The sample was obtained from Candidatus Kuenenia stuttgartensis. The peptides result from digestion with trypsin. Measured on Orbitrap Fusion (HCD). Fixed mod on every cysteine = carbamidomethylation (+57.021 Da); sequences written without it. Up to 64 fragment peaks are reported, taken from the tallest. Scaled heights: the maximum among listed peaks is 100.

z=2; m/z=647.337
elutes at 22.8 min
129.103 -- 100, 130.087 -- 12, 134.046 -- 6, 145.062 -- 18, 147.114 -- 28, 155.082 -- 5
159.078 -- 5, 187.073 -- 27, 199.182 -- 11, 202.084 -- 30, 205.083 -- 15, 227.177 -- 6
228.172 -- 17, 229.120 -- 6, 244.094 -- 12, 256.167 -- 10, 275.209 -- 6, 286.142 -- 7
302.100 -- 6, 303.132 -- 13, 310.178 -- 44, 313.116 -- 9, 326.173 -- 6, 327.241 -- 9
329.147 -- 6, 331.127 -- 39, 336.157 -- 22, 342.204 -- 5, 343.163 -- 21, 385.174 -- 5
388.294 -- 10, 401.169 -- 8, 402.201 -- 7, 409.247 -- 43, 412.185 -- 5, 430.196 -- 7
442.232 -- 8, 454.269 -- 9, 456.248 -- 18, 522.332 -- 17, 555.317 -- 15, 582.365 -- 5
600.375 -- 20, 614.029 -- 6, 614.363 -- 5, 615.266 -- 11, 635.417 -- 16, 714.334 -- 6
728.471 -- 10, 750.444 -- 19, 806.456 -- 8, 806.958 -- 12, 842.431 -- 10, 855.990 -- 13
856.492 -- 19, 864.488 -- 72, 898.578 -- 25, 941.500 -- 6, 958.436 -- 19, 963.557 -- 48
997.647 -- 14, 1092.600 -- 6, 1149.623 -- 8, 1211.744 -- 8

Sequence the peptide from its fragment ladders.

In neutral form, the 2+ precursor at m/z 647.337 has a mass of 1292.659 Da.

y series (read from the C-terminus; start 19.018, water plus a proton):
y1 147.114: +128.096 = K
y2 310.178: +163.064 = Y
y3 409.247: +99.069 = V
y4 522.332: +113.085 = L/I
y5 635.417: +113.085 = L/I
y6 750.444: +115.027 = D
y7 864.488: +114.044 = N
y8 963.557: +99.069 = V
y9 1092.600: +129.043 = E
y10 1149.623: +57.023 = G
Delta (MH+ - last y): 144.04 = a gap (could be G + S, in either order)

In the b series, reading runs from the N-terminus and begins at a proton (1.007):
b2 145.062: +144.055 = a gap (could be G + S, in either order)
b3 202.084: +57.022 = G
b4 331.127: +129.043 = E
b5 430.196: +99.069 = V

Result: [144.055 Da]GEVNDLLVYK, incomplete where a mass is shown. Leu and Ile weigh the same, so both are written L.

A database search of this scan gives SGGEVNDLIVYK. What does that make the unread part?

144.055: SG, 144.053 by calculation
Peptide mass: 1292.661 Da (calculated).

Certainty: 0.99
Fragment ions: 129.10 is y1-18, 864.49 is y7, 963.56 is y8, 310.18 is y2, 409.25 is y3, 331.13 is b4, 202.08 is b3, 147.11 is y1, 187.07 is int GE, 343.16 is int EVN, 750.44 is y6, 456.25 is int NDLI, 145.06 is b2, 522.33 is y4, 635.42 is y5, 303.13 is a4, 244.09 is int GGE, 130.09 is y1-17, 199.18 is int LI-28, 313.12 is b4-18, 1149.62 is y10, 442.23 is int VNDL, 402.20 is a5, 430.20 is b5, 286.14 is int GEV, 1092.60 is y9, 229.12 is int EV, 227.18 is int LI, 329.15 is int VND, 159.08 is int GE-28, 342.20 is int DLI, 412.19 is b5-18
Apparently also in the isolation window: VKVGDEVDVVGIKPDIKK (3+, m/z 646.71): 228.17 is b2, 275.21 is y2, 327.24 is b3, 388.29 is y3, 600.38 is y5, 728.47 is y6, 842.43 is b8, 898.58 is y8, 941.50 is b9, 997.65 is y9, 1211.74 is y11